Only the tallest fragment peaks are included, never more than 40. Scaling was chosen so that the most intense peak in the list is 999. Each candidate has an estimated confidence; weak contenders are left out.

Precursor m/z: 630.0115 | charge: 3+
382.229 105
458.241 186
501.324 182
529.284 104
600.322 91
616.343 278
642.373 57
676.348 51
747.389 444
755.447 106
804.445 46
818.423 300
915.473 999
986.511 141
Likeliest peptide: LIFPGVGAFAPAMDVLNR (90%)
Modified residues: none
Chemical formula: C88H138N22O22S
Theoretical neutral mass: 1887.0077 Da
Precursor mass error: +2.6 ppm
Matched intensity: 79%
Bonds covered: 6 of 17
Precursor neutral mass: 1887.013 Da
Assignments: y8 at 915.473; y6 at 747.389; y7 at 818.423; y5 at 616.343; y8^2 at 458.241; y9 at 986.511; b8 at 755.447

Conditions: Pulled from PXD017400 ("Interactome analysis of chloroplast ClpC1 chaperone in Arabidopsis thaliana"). The sample was sourced from Arabidopsis thaliana. Conditions of this sample: material: rosette leaf, StrepTactin affinity eluate. Digestion enzyme: trypsin. Acquired on Q Exactive.